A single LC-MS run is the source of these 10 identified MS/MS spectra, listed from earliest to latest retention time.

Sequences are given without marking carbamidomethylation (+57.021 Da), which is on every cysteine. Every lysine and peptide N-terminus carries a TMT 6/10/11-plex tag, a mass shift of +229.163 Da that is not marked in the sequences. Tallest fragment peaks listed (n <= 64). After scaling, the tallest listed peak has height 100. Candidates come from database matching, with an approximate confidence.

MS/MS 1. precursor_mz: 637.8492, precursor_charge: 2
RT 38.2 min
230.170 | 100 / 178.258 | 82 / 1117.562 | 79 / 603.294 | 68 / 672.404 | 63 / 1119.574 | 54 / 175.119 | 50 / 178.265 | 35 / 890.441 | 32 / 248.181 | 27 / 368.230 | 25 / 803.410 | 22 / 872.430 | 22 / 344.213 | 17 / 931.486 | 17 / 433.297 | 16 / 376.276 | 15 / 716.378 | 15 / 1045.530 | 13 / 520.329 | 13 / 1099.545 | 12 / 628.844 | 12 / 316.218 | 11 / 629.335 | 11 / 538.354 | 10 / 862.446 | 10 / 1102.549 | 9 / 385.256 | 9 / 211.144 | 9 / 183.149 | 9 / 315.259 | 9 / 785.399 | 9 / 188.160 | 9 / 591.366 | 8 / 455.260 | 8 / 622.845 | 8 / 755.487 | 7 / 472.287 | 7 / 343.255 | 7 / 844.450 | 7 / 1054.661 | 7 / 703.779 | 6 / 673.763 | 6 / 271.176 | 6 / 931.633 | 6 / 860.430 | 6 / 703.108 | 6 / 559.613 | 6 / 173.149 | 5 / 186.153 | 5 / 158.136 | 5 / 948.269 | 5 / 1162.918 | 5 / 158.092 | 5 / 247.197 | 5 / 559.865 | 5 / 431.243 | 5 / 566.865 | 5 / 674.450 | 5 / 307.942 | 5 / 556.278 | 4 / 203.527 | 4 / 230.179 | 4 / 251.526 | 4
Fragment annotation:
158.092 → y1-NH3
175.119 → y1
230.170 → tag ion
271.176 → y2-NH3
316.218 → a1
344.213 → b1
368.230 → y3-NH3
385.256 → y3
431.243 → b2
455.260 → y4-NH3
472.287 → y4
603.294 → b4
628.844 → precursor-H2O++
629.335 → precursor-NH3++
672.404 → y6
716.378 → b5
785.399 → b6-H2O
803.410 → b6
844.450 → y8
862.446 → a7
872.430 → b7-H2O
890.441 → b7
931.486 → y9
Candidate sequences:
1) NSGDLSSPIR, probability 0.99
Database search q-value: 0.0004

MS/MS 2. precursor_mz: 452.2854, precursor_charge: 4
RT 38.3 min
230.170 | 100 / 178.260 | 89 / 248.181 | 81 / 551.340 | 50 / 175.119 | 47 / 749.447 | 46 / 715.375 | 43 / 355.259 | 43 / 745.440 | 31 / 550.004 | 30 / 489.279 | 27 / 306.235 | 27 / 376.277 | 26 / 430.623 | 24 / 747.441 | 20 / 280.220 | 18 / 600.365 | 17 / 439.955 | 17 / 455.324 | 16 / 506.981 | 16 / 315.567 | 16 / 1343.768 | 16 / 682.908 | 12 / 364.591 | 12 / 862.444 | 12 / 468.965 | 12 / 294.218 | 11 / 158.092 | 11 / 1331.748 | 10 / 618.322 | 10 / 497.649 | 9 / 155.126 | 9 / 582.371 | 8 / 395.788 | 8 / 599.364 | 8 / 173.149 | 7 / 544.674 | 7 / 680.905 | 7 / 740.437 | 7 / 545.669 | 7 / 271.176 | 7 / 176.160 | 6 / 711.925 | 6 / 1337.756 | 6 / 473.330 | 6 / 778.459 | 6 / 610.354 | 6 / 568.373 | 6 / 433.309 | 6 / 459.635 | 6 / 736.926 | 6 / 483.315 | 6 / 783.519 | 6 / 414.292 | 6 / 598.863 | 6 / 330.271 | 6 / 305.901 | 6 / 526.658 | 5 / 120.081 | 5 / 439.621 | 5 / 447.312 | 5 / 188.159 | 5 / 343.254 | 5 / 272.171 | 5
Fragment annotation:
120.081 → F immonium
158.092 → y1-NH3
175.119 → y1
230.170 → tag ion
271.176 → y2-NH3
294.218 → b1++
315.567 → b2+++
364.591 → b3+++
439.955 → b5+++
468.965 → b6+++
489.279 → y4
506.981 → b7+++
544.674 → b8+++
610.354 → y8++
618.322 → y5
715.375 → y6
862.444 → y7
Candidate sequences:
1) KKFPESNLR, probability 0.99
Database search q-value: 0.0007

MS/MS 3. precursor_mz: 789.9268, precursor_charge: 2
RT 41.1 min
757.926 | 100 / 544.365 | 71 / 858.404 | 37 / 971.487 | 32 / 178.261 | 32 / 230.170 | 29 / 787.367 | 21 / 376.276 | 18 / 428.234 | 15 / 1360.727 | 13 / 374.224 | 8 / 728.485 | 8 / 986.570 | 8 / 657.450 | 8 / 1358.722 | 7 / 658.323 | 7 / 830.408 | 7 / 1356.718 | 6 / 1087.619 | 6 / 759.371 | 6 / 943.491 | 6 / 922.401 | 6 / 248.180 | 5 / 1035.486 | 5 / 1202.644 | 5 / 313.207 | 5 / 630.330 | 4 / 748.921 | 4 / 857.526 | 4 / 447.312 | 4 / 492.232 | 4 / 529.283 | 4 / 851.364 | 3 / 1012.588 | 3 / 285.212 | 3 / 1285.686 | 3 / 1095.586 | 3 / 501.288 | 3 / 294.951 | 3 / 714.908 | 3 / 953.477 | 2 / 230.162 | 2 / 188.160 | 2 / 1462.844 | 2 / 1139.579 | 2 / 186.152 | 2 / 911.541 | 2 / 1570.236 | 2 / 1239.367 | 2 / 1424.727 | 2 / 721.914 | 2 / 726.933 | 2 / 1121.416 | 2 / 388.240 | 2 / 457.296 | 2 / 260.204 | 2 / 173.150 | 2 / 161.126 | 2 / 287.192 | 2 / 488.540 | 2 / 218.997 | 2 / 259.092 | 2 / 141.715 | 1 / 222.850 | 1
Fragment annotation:
230.170 → tag ion
376.276 → y1
428.234 → b2-CH4SO
447.312 → y2
492.232 → b2
529.283 → b3-CH4SO
544.365 → y3
657.450 → y4
658.323 → b4-CH4SO
728.485 → y5
757.926 → precursor-CH4SO++
787.367 → b5-CH4SO
851.364 → b5
857.526 → y6
858.404 → b6-CH4SO
922.401 → b6
971.487 → b7-CH4SO
986.570 → y7
1035.486 → b7
1087.619 → y8
1139.579 → b9-CH4SO
1202.644 → y9
Candidate sequences:
1) M(+15.99)DTEEALPAK, probability 0.99
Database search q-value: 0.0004

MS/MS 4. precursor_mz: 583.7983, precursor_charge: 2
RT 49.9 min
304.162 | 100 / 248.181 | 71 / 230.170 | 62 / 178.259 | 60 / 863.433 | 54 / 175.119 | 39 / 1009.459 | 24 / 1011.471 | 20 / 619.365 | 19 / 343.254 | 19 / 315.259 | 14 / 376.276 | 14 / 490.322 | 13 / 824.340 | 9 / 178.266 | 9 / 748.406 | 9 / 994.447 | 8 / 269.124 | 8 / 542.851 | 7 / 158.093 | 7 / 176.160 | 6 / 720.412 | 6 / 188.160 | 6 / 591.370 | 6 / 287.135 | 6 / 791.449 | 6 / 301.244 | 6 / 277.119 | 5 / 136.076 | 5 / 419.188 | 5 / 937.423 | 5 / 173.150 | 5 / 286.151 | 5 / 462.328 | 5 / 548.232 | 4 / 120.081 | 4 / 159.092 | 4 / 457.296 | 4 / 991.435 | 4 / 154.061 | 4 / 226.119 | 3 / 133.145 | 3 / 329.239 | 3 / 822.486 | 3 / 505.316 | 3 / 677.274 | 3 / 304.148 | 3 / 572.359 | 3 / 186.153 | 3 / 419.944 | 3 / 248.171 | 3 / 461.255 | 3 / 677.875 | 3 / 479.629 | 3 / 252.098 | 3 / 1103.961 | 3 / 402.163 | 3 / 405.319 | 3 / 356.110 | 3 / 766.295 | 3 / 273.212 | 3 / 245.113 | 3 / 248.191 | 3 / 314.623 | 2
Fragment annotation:
120.081 → F immonium
158.093 → y1-NH3
175.119 → y1
230.170 → tag ion
277.119 → FE internal
286.151 → y2-H2O
287.135 → y2-NH3
304.162 → y2
315.259 → a1
343.254 → b1
402.163 → y3-NH3
419.188 → y3
462.328 → a2
490.322 → b2
548.232 → y4
591.370 → a3
619.365 → b3
677.274 → y5
720.412 → a4
748.406 → b4
824.340 → y6
863.433 → b5
Candidate sequences:
1) LFEEDER, probability 0.99
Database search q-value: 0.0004

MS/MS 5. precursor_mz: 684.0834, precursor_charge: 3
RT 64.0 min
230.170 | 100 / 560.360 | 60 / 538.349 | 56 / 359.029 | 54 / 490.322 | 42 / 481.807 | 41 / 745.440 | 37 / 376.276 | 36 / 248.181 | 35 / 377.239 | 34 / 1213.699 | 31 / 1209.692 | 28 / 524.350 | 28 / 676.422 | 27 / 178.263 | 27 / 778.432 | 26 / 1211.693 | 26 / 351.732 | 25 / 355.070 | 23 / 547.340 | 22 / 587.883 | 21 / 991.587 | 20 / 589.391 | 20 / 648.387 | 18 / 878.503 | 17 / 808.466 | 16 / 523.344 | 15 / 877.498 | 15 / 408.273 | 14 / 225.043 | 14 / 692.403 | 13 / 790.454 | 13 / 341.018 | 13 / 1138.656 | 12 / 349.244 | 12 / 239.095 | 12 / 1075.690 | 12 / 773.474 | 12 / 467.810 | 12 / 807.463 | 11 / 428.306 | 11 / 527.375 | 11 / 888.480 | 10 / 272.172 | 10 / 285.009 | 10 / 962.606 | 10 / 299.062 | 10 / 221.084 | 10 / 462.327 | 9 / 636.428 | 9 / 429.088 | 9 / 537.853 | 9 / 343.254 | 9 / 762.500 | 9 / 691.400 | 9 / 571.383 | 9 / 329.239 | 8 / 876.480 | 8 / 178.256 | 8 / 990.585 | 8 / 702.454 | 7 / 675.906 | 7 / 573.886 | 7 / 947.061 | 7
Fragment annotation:
230.170 → tag ion
351.732 → b2++
376.276 → y1
408.273 → b3++
481.807 → b4++
490.322 → y3
538.349 → b5++
547.340 → y4
587.883 → b6++
648.387 → y5
702.454 → b2
745.440 → y6
876.480 → y7
962.606 → b4
1075.690 → b5
Candidate sequences:
1) KDIFLVMPTGGGK, probability 0.99
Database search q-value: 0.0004

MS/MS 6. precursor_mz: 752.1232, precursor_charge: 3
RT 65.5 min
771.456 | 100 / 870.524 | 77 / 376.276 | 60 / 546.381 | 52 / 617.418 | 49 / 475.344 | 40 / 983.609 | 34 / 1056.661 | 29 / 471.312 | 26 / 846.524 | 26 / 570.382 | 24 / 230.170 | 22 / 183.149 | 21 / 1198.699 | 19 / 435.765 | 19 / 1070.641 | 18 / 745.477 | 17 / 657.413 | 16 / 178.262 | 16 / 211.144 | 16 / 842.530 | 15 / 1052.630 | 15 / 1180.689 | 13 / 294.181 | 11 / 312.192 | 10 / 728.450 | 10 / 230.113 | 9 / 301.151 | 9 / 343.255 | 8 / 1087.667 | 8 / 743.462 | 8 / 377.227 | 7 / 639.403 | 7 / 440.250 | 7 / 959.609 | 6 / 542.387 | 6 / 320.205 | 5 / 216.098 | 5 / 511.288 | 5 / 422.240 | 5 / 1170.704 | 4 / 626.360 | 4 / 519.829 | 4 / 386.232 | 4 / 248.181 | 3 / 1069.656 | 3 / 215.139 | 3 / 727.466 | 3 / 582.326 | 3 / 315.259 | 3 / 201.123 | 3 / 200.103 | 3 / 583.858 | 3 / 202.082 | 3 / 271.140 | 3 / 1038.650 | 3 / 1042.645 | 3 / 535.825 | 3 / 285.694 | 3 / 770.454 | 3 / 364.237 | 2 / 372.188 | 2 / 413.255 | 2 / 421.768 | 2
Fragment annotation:
183.149 → PL-CO internal
200.103 → QA internal
201.123 → LS internal
202.082 → SN internal
211.144 → PL internal
215.139 → LT internal
216.098 → SQ internal
230.113 → TQ internal
230.170 → tag ion
271.140 → QAA internal
294.181 → PLT-H2O internal
301.151 → VSN internal
312.192 → PLT internal
315.259 → a1
343.255 → b1
372.188 → TQAA internal
376.276 → y1
440.250 → QPLT internal
471.312 → b2
475.344 → y2
511.288 → PLTQA internal
519.829 → y8-H2O++
542.387 → a3
546.381 → y3
570.382 → b3
582.326 → PLTQAA internal
583.858 → y9-H2O++
617.418 → y4
639.403 → b4-H2O
657.413 → b4
728.450 → y5-NH3
743.462 → a5
745.477 → y5
771.456 → b5
842.530 → a6
846.524 → y6
870.524 → b6
959.609 → y7
983.609 → b7
1038.650 → y8-H2O
1042.645 → a8
1052.630 → b8-H2O
1056.661 → y8
1070.641 → b8
1170.704 → a9
1180.689 → b9-H2O
1198.699 → b9
Candidate sequences:
1) LQVSNVLSQPLTQAAVK, probability 0.99
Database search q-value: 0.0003

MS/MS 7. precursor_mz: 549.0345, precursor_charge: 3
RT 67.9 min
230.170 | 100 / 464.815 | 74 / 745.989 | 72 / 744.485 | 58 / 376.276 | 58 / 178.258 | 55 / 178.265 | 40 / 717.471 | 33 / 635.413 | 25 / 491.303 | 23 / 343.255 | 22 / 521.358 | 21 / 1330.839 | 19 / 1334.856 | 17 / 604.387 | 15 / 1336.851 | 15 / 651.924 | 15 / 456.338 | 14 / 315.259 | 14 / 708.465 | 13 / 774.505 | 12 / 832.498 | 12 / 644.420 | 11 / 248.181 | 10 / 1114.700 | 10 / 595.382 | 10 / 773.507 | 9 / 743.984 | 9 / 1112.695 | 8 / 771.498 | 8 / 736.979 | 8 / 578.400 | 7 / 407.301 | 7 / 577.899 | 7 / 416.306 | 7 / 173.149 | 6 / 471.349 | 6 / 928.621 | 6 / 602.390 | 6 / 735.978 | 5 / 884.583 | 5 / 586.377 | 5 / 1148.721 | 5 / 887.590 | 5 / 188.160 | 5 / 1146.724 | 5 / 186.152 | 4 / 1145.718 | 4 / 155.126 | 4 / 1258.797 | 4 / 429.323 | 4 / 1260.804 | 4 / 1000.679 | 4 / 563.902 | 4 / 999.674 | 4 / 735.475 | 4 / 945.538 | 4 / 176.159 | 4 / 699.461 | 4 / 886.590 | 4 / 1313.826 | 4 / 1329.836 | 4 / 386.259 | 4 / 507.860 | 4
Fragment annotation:
230.170 → tag ion
315.259 → a1
343.255 → b1
376.276 → y1
407.301 → b3++
456.338 → b2
464.815 → b4++
491.303 → y2
521.358 → b5++
577.899 → b6++
578.400 → b6++ 13C
586.377 → y3-H2O
595.382 → y6++
604.387 → y3
635.413 → b7++
651.924 → y7++
699.461 → y4-H2O
717.471 → y4
832.498 → y5
928.621 → b4
Candidate sequences:
1) LLKDLIDK, probability 0.99
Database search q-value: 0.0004

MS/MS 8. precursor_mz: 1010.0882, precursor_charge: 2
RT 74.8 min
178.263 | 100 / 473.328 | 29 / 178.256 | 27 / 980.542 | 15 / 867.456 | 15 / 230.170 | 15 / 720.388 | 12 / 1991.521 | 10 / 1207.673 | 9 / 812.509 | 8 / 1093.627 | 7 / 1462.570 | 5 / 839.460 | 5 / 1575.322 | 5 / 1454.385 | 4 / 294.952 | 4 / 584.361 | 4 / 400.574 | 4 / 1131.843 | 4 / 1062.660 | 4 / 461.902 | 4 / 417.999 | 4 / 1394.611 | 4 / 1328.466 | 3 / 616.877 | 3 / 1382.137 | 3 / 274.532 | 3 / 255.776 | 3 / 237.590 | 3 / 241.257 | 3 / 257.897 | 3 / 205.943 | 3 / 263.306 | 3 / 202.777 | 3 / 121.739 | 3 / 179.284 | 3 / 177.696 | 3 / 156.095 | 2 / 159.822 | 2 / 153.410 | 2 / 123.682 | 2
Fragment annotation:
230.170 → tag ion
473.328 → y2
584.361 → y3-H2O
720.388 → b5
812.509 → y5
839.460 → a6
867.456 → b6
980.542 → b7
1093.627 → b8
1207.673 → b9
Candidate sequences:
1) FTAGNFLINPLEPK, probability 0.90
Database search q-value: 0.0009

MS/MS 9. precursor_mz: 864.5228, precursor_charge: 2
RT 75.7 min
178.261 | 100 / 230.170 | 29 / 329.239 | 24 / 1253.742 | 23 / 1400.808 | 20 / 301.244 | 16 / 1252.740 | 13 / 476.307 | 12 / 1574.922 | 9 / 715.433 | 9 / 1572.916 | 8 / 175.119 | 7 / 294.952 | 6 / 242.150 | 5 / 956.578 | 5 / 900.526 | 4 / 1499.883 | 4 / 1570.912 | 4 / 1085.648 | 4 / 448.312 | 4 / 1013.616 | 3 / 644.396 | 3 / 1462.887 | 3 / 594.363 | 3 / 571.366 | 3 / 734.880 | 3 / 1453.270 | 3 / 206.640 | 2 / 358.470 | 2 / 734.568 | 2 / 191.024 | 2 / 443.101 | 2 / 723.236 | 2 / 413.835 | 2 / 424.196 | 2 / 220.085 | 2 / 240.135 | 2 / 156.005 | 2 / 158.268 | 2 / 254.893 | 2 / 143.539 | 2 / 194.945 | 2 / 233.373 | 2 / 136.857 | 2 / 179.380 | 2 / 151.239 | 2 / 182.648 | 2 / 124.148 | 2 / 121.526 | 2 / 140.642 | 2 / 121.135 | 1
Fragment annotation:
175.119 → y1
230.170 → tag ion
240.135 → PAA internal
301.244 → a1
329.239 → b1
448.312 → a2
476.307 → b2
594.363 → PAALQL internal
644.396 → b4
715.433 → b5
900.526 → y9
956.578 → b7
1013.616 → y10
1252.740 → y13
Candidate sequences:
1) VFPAALQLVASGAVR, probability 0.99
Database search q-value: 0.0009

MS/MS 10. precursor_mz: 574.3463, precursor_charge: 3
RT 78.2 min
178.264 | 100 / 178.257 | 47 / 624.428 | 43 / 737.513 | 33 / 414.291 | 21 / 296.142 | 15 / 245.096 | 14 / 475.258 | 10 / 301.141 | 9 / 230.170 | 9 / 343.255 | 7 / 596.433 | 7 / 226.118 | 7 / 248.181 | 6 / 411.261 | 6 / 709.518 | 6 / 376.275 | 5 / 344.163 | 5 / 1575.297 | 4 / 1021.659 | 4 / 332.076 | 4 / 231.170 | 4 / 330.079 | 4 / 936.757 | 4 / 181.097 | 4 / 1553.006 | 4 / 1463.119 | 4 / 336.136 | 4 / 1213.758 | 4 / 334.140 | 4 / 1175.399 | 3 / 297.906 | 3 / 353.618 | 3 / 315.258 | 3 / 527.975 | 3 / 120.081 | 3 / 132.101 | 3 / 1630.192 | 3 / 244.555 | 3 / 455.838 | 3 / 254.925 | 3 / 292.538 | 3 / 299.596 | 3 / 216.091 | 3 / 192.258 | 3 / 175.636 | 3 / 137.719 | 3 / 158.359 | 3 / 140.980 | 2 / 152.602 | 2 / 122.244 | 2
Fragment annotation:
132.101 → y1
230.170 → tag ion
231.170 → y2
315.258 → a1
343.255 → b1
344.163 → PM(+15.99)V internal
411.261 → y4-CH4SO
414.291 → b2
475.258 → y4
596.433 → a4
624.428 → b4
709.518 → a5
737.513 → b5
1021.659 → b8
Candidate sequences:
1) LAPLLLGNPQPM(+15.99)VL, probability 0.99
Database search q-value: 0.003

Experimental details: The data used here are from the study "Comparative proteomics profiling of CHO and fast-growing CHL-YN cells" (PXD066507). Taxonomy: Cricetulus griseus. The study compares the proteomes of antibody-producing Chinese hamster lung (CHL-YN) cells, antibody-producing CHO-K1 cells and Chinese hamster lung tissue. The aim is to find which features of the fast-growing CHL-YN host come from the tissue and which are unique to the cell line. Biological triplicates of each group were TMT10plex-labelled, pooled and fractionated into 24 fractions, so each run holds all groups. Experimental condition: tmt channels: CHO-K1-IgG cells, CHL-YN-IgG cells, lung tissue (triplicates); fraction: 23. Digestion enzyme: trypsin. Run on Orbitrap Fusion Lumos, fragmented with HCD.